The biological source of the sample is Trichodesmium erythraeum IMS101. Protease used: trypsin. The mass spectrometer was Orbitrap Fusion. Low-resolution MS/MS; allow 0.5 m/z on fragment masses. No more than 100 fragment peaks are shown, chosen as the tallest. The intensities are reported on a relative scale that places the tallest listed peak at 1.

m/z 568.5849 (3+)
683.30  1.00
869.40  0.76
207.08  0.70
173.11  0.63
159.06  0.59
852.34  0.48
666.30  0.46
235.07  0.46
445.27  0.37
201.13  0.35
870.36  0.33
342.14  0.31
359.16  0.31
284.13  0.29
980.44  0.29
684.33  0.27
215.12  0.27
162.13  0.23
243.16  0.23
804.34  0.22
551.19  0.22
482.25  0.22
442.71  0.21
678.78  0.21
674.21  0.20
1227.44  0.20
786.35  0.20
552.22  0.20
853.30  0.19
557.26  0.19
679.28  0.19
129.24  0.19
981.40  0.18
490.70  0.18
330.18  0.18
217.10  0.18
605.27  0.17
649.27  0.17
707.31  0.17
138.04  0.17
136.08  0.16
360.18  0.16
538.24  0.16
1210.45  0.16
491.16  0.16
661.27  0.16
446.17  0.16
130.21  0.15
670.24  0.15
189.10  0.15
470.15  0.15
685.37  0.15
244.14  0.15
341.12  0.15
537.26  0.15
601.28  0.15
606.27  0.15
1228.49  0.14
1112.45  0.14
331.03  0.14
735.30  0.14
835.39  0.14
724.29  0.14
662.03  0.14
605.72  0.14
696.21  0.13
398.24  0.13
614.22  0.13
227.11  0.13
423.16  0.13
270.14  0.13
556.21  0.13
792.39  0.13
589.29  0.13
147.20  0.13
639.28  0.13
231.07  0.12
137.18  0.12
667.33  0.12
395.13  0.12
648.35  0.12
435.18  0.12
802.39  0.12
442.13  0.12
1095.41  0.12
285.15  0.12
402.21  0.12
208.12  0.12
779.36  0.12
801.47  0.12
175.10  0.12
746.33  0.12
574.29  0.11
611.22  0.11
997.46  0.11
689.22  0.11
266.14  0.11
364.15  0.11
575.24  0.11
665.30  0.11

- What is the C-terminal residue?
  K = lysine.

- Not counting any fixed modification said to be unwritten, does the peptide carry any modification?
  No reportable modification.

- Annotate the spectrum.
  y1: 147.20
y2: 284.13
y3: 398.24
y6: 683.30
y6^2: 342.14
y7: 869.40
y7^2: 435.18
y8: 997.46
y9: 1112.45
y10: 1227.44
y10^2: 614.22
y11^2: 678.78
y12^2: 735.30
b2: 235.07
b6: 707.31
b7: 835.39
y2-H2O: 266.14
y6-H2O: 665.30
y6-NH3: 666.30
b2-H2O: 217.10
b3-H2O: 330.18
b6-H2O: 689.22
a2: 207.08
imm. W: 159.06
y6-NH3 M+1: 667.33
y6 M+1: 684.33
y7 M+1: 870.36
y10 M+1: 1228.49

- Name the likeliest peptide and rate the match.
  FSIEDDQWNGNNHK, 0.99

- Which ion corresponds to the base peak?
  m/z: 683.30 | Ion: y6 | Description: the last 6 residues (NGNNHK), charge 1+

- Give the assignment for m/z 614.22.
  m/z: 614.22 | Ion: y10^2 | Description: the last 10 residues (DDQWNGNNHK), charge 2+

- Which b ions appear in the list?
  b2, b6 and b7.

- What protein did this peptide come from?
  Cobalamin synthesis protein, P47K (Tery_0441, Q119C4), residues 344 to 357.